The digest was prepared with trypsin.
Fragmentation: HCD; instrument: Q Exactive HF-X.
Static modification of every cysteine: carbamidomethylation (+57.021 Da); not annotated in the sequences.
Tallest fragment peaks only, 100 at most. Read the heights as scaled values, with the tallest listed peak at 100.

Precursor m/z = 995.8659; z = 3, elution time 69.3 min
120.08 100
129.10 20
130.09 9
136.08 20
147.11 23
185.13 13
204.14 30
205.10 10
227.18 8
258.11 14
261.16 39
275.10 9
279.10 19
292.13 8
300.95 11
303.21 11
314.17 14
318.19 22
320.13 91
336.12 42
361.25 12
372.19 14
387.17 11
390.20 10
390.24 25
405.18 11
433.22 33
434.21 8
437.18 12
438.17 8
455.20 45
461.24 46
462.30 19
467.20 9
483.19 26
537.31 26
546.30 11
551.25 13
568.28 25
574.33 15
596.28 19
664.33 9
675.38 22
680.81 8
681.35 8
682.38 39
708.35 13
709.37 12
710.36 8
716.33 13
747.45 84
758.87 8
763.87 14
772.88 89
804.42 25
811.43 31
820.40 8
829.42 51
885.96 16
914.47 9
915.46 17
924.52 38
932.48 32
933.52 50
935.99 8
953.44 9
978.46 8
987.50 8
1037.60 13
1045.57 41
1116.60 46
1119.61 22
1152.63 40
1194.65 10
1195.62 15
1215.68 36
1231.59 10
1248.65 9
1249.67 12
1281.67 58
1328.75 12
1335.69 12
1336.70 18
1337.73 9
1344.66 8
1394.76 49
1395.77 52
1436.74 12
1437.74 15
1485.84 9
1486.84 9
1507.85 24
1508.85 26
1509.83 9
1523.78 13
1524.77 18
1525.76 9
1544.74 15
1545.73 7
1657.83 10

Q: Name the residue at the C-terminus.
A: The residue is lysine (K).

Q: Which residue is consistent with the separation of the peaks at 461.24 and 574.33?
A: A gap of 113.09 fits leucine or isoleucine (L/I), residue mass 113.08.

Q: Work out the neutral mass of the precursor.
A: From (m/z − 1.00728) × 3 we get 2984.576 Da.

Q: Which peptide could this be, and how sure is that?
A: IAFSEGTVDHSSIAELIVALQETIAENK - 99%

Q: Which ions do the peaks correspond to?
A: 120.08 -> immonium F | 129.10 -> y1-H2O | 130.09 -> y1-NH3 | 147.11 -> y1 | 185.13 -> b2 | 261.16 -> y2 | 314.17 -> int IAE | 372.19 -> y3-H2O | 461.24 -> y4 | 574.33 -> y5 | 675.38 -> y6 | 708.35 -> b14(2+) | 763.87 -> b15-H2O(2+) | 772.88 -> b15(2+) | 804.42 -> y7 | 829.42 -> b16(2+) | 885.96 -> b17(2+) | 914.47 -> y8-H2O | 915.46 -> y8-NH3 | 932.48 -> y8 | 1045.57 -> y9 | 1116.60 -> y10 | 1215.68 -> y11 | 1328.75 -> y12 | 1344.66 -> b13 | 1436.74 -> y27(2+) | 1544.74 -> b15 | 1657.83 -> b16

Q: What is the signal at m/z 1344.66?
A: For m/z 1344.66, the assignment is b13: the first 13 residues (IAFSEGTVDHSSI), charge 1+.

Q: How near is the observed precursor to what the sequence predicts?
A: Error in ppm: +13.9 (calculated m/z 995.8520).

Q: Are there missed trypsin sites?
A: Count: 0.

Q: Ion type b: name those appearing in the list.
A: b2, b13, b14, b15, b16 and b17.